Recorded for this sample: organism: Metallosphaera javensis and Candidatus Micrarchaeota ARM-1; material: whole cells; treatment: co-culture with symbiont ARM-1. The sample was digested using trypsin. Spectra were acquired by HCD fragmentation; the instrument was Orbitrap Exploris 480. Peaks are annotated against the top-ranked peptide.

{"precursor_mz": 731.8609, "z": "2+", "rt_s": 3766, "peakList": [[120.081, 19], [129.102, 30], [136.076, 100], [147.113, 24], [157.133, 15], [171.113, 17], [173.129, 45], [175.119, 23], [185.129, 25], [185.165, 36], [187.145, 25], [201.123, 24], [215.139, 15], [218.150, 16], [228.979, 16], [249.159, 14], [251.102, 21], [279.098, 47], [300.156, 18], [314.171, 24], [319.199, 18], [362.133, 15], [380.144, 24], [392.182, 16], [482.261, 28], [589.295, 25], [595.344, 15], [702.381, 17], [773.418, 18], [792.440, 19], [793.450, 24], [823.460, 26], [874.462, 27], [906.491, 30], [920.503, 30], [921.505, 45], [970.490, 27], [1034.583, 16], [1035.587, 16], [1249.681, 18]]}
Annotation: no assignments
Best hit: no confident match